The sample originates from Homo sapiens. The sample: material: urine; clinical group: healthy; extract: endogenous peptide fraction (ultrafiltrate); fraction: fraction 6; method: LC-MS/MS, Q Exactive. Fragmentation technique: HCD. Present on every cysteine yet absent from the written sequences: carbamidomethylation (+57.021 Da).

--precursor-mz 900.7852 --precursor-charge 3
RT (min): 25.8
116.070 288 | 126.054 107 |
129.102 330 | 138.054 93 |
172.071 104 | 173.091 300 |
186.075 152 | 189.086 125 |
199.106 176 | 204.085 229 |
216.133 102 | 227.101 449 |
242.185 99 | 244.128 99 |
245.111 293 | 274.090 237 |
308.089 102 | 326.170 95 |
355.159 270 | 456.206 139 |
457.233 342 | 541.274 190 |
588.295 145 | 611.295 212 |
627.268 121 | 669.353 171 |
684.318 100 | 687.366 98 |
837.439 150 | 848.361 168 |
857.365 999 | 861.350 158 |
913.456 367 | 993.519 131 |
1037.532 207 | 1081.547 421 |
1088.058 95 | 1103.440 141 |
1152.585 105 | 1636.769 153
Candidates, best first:
  GNPEQTPVLKPEEEAPAPEVGASKPE, 90%
Chemical formula: C117H186N30O43; Calculated mass: 2699.3290 Da; Precursor error: +1.8 ppm; Intensity explained: 46%; Backbone bonds with an ion: 10 of 25; Protein's organism: Homo sapiens
Fragment ions:
mz,ion
245.11,y2 +PE
588.30,y6
687.37,y7 +V
913.46,y9 +PE
457.23,y9^2
1081.55,y11 +PA
541.27,y11^2
1152.59,y12 +A
1636.77,y16
1037.53,y20^2
1088.06,y21^2 +T
172.07,b2 +GN
627.27,b6
227.10,y2-H2O
669.35,y7-H2O
326.17,int. PEV
355.16,int. PEQ
456.21,int. PEQT